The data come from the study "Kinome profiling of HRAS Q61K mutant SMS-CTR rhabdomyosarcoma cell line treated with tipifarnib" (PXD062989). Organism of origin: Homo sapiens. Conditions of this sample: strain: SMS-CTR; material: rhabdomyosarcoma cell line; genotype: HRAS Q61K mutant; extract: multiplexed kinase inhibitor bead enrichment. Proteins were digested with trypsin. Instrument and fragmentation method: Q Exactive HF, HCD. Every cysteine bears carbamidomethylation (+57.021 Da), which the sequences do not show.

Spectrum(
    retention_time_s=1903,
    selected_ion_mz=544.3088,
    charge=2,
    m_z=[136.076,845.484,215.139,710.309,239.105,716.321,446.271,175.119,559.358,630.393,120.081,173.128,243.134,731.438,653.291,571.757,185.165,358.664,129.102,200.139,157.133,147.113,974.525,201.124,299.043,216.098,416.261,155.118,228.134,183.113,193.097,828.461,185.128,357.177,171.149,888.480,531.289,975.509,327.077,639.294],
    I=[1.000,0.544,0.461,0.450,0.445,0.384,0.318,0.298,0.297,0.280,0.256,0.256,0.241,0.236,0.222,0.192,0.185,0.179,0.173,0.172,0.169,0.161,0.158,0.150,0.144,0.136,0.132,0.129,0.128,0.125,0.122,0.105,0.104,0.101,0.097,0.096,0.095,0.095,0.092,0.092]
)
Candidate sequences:
- LENTAITIGR (secure, 99%)
Modifications: none
Calculated mass: 1086.6033 Da
Explained intensity: 34%
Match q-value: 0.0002
Protein: Transportin-1 (TNPO1, Q92973)
Peptide ends: one end was not made by the enzyme
Peak annotations:
mz,ion
175.119,y1
215.139,a2
243.134,b2
357.177,b3
446.271,y4
559.358,y5
630.393,y6
731.438,y7
828.461,y8-NH3
845.484,y8
974.525,y9